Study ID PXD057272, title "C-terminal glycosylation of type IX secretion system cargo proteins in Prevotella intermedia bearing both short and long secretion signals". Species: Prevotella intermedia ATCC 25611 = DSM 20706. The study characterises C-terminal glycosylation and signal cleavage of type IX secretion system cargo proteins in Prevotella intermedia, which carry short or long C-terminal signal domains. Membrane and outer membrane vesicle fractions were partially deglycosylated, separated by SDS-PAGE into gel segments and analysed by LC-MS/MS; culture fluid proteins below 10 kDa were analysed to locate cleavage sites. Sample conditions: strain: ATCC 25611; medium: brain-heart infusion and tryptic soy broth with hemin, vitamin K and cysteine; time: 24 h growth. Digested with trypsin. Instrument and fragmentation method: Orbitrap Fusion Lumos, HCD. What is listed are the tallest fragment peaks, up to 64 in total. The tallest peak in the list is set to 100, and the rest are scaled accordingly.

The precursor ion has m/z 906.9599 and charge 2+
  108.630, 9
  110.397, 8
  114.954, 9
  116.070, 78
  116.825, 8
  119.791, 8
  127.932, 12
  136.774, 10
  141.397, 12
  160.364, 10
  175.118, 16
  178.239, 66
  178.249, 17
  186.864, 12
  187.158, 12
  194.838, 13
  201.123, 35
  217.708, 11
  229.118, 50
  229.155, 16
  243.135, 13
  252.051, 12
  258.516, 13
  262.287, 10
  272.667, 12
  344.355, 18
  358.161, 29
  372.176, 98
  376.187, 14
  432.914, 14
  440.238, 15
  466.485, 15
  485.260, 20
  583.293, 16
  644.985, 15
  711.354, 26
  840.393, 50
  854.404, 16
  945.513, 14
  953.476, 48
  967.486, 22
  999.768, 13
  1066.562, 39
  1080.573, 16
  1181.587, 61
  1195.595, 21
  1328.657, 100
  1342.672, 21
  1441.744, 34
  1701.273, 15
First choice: DLE[+14.0157]IFDLIEQE[+14.0157]HQR (0.85); or D[+14.0157]LEIFDLIEQE[+14.0157]HQR (0.05)
Formula: C80H125N21O27
Monoisotopic mass: 1811.9054 Da
Precursor error: -0.1 ppm
Explained intensity: 52%
Bonds covered: 11 of 13
From protein: Serine hydroxymethyltransferase (glyA, A0A2G8I1R4)
Residues: 4-17
Species: Prevotella intermedia
Neutral mass: 1811.905 Da
Order not shown by the fragments: D1-L2, H12-Q13
Labelled peaks (best match): y10+ = 1328.657; b3+ = 372.176; y9+ = 1181.587; y6+ = 840.393; b2+ = 229.118; y7+ = 953.476; y8+ = 1066.562; a2+ = 201.123; y11+ = 1441.744; y5+ = 711.354; b4+ = 485.260; y4+ = 583.293; y1+ = 175.118; y3+ = 440.238; internal-IFD = 376.187; internal-IE = 243.135